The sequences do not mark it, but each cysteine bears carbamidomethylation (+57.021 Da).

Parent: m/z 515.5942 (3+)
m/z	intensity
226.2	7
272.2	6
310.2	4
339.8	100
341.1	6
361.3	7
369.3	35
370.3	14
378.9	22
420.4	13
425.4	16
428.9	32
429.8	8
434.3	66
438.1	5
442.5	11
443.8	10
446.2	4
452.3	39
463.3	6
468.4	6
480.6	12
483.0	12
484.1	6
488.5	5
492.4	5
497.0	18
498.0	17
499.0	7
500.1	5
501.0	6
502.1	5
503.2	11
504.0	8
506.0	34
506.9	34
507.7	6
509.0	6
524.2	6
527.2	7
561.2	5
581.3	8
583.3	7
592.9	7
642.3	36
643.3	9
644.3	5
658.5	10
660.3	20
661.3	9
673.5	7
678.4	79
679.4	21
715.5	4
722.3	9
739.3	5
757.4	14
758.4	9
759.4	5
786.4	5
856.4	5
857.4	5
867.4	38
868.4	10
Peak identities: [(524.2, "y4"), (581.3, "y5 +G"), (678.4, "y6 +P"), (339.8, "y6²⁺"), (452.3, "y8²⁺ +PQ"), (658.5, "y12²⁺"), (527.2, "b5"), (739.3, "b7 +DP"), (867.4, "b8 +Q"), (434.3, "b8²⁺"), (483.0, "b9²⁺ +P"), (592.9, "b11²⁺ +GY"), (660.3, "y6-H2O"), (310.2, "b3-NH3"), (425.4, "b8-H2O²⁺"), (642.3, "b6 or b12²⁺"), (661.3, "y6-H2O+i"), (679.4, "y6+i"), (868.4, "b8+i")]
Possible sequences:
#1 KTPAEDPQPGYVSR, confident
PTMs: none
Monoisotopic mass: 1543.7631 Da
Precursor mass error: -1.5 ppm
Intensity explained: 52%
Bond coverage: 8 of 13
Order not fixed by the main ion series: K1-T2, P3-E5, V12-R14

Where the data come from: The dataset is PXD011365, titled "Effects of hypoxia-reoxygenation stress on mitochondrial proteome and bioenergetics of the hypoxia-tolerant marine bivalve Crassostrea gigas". Taxon: Magallana gigas. Conditions of this sample: material: gill mitochondria; extract: phosphoprotein-enriched mitochondrial proteins. The peptides come from proteins digested with trypsin. Peptides were fragmented with CID. MS2 resolution: low (0.5 m/z tolerance).